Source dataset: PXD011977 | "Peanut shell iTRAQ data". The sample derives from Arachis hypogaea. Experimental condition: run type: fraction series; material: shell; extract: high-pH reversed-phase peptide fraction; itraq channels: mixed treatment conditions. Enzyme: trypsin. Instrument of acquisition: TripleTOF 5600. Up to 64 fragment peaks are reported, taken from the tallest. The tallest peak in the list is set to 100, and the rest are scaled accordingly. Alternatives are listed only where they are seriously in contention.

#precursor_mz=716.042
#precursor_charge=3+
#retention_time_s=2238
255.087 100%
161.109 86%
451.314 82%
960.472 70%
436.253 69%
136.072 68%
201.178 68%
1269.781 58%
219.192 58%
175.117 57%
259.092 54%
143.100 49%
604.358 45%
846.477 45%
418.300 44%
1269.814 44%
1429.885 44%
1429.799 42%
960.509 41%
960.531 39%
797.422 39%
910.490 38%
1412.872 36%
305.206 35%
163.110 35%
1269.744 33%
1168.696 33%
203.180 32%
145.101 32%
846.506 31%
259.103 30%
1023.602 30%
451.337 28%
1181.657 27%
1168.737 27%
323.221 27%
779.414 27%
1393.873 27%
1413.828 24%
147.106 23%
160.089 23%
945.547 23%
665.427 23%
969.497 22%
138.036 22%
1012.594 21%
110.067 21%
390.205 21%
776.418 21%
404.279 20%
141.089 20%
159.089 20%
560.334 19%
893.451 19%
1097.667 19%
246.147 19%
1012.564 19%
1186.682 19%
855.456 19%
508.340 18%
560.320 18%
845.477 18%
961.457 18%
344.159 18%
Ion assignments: y1 at 175.117; b1 at 436.253; y6 at 560.320; b4-H2O at 779.414; b4 at 797.422; b5 at 910.490; y10 at 960.472; b6 at 1023.602
Potential peptides:
  [iTRAQ8plex]-MPYTLLYPSSEGGLTGR | 0.90
Mods: an iTRAQ 8-plex tag on the N-terminus
Formula: C89[13C]7H152N23[15N]O29S
Calculated mass: 2145.1083 Da
Share of listed intensity explained: 15%
Precursor neutral mass: 2145.104 Da
Stretches of unproven order: P2-T4, P8-E11, G12-G16